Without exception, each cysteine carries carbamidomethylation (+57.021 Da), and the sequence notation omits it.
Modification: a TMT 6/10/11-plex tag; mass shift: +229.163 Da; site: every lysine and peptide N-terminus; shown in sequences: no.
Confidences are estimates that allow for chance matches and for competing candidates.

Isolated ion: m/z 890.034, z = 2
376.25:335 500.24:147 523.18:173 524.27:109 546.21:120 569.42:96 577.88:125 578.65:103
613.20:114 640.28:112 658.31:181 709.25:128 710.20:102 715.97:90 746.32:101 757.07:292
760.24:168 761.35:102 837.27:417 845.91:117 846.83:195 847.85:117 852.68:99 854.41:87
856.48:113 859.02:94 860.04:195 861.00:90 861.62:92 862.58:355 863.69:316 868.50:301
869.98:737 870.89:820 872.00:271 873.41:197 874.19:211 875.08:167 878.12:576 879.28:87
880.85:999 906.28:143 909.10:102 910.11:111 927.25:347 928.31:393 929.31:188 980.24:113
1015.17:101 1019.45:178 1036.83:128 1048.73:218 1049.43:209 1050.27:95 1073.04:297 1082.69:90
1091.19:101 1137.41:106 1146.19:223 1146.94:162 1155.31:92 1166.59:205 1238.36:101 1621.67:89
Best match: AAQLFLCSLGLK, secure
Modified residues: only the fixed ones
Cleavages seen: 7 of 11
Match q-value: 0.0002
From protein: Endoribonuclease Dicer (Dicer1, Q8R418)
Position in protein: 1574-1585
Organism: Mus musculus
Residues whose order the peaks leave open: A1-Q3, S8-L9, G10-L11
Explained peaks: precursor-H2O++ at 880.85 | y1 at 376.25 | y8 at 1166.59 | b6 at 873.41 | y7 at 1019.45 | b5 at 760.24 | b3 at 500.24 | y6 at 906.28 | y3 at 546.21 | b4 at 613.20 | b6-NH3 at 856.48 | y9++ at 640.28 | b5 isotope at 761.35 | y5 at 746.32

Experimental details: The material is from Mus musculus. The proteins underwent trypsin digestion. Peptide fragmentation: CID. Fragment masses are of low resolution, good to about 0.5 m/z.